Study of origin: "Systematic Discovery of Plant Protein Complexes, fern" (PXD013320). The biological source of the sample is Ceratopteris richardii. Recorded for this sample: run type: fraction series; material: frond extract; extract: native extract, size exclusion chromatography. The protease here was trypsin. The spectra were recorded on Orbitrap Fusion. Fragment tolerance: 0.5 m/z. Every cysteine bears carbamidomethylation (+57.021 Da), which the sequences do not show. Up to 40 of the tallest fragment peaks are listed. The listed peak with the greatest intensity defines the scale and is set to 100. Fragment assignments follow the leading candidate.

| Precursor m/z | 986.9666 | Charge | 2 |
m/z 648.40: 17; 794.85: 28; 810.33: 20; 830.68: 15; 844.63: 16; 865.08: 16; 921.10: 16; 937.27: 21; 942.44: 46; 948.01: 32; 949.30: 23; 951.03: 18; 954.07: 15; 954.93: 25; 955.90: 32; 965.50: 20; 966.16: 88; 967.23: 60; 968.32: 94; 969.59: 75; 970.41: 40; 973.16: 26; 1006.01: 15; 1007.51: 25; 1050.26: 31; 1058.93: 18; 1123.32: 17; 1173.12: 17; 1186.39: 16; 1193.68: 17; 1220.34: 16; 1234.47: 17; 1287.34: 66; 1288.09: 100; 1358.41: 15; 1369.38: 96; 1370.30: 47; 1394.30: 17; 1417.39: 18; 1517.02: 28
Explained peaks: 966.16 [y10], 1186.39 [y12], 1287.34 [y13], 1007.51 [b10], 949.30 [y10-17], 921.10 [y19-18(2+)], 967.23 [y10 13C]
ID: NGGINTETGYPYVSGTGSAK
Conf.: tentative
Observed mass: 1971.919 Da